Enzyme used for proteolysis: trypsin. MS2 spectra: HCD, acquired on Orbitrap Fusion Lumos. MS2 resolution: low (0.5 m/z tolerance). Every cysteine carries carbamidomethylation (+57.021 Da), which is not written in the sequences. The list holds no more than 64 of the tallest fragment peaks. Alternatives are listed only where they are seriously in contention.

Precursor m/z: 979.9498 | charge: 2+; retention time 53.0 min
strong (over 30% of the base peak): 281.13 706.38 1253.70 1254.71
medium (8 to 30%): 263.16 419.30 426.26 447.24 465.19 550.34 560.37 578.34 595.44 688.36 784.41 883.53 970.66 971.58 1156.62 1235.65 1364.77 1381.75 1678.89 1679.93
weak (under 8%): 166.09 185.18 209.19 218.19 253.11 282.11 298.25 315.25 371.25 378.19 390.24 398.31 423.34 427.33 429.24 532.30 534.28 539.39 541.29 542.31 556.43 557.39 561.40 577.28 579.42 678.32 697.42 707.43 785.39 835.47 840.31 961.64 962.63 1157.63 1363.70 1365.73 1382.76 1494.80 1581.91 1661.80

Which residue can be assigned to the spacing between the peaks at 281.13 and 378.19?
gap=97.06; residue=proline (P); residue mass=97.05

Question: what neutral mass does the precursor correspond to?
Take the m/z, subtract 1.00728, multiply what remains by 2, and you get 1957.885 Da.

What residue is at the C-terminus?
K = lysine.

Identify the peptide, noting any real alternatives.
(fo)-HDPSLQPWSVSYDGGSAK
How sure: 0.90
Not ruled out: none found

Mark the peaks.
mz,ion
218.19,y2+
419.30,y5+
534.28,y6+
697.42,y7+
784.41,y8+
883.53,y9+
970.66,y10+
1156.62,y11+
1253.70,y12+
1381.75,y13+
1494.80,y14+
1581.91,y15+
1678.89,y16+
166.09,b1+
281.13,b2+
378.19,b3+
465.19,b4+
578.34,b5+
706.38,b6+
1235.65,y12-H2O+
1363.70,y13-H2O+
1364.77,y13-NH3+
1661.80,y16-NH3+
263.16,b2-H2O+
447.24,b4-H2O+
560.37,b5-H2O+
688.36,b6-H2O+
253.11,a2+
550.34,a5+
678.32,a6+
961.64,a8+
561.40,b5-H2O+ 13C
579.42,b5+ 13C
707.43,b6+ 13C
971.58,y10+ 13C
1254.71,y12+ 13C
1365.73,y13-NH3+ 13C
1382.76,y13+ 13C
1679.93,y16+ 13C

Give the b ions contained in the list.
b1, b2, b3, b4, b5 and b6.

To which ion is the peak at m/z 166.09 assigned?
At m/z 166.09: b1+, corresponding to the first residue (H), charge 1+.

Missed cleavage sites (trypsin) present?
No.

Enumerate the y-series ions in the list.
y2, y5, y6, y7, y8, y9, y10, y11, y12, y13, y14, y15 and y16.